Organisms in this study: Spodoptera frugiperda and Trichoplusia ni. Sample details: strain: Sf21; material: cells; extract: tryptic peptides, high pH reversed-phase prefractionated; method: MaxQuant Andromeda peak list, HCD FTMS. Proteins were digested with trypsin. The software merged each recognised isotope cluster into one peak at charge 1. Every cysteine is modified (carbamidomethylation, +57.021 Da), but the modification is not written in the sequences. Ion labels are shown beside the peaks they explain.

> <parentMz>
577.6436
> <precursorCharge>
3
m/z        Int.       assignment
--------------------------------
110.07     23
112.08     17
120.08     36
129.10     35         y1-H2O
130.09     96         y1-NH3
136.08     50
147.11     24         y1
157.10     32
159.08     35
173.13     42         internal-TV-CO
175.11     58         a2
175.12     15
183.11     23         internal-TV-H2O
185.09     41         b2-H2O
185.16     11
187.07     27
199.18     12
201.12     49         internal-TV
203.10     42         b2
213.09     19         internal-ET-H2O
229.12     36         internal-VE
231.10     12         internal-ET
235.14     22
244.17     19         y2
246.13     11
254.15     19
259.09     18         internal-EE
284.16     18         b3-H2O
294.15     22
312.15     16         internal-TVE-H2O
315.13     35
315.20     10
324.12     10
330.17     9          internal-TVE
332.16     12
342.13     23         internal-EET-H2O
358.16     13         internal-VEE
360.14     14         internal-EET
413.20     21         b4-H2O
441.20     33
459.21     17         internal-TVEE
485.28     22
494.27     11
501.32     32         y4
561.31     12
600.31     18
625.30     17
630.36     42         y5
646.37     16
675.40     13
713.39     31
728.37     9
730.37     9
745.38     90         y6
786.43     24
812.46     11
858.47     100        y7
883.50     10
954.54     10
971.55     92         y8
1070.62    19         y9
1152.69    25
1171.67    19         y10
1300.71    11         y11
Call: TTVEETVIIDETRPK [99%]
Elemental formula: C74H127N19O28
Bonds covered: 11 of 14
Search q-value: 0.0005
Measured neutral mass: 1729.909 Da